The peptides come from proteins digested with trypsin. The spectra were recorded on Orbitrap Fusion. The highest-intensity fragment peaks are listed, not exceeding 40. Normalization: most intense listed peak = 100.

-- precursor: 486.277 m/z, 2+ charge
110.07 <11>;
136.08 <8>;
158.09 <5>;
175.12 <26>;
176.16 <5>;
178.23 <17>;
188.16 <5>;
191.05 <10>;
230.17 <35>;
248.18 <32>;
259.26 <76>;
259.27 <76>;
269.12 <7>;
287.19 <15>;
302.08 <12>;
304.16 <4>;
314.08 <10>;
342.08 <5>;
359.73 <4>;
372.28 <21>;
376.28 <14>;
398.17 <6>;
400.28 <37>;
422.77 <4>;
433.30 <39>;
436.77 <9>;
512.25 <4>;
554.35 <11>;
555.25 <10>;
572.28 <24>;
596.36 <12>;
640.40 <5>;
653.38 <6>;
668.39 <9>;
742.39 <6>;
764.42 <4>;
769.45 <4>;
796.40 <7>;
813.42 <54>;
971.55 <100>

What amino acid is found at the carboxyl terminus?
R, that is, arginine.

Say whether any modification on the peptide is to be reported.
Yes, a TMT 6/10/11-plex tag on the N-terminus.

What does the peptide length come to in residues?
It contains 7 residues.

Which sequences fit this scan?
[+229.1629]-GIPGNER
Confidence in the match: 0.99

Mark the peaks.
y1 = 175.12 | y2 = 304.16 | y5 = 572.28 | b1 = 287.19 | b2 = 400.28 | b4 = 554.35 | b5 = 668.39 | y1-NH3 = 158.09 | y5-NH3 = 555.25 | a2 = 372.28 | a5 = 640.40 | p = 971.55 | PGN internal = 269.12 | PGNE internal = 398.17 | cleaved tag = 230.17

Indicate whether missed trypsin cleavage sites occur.
Zero.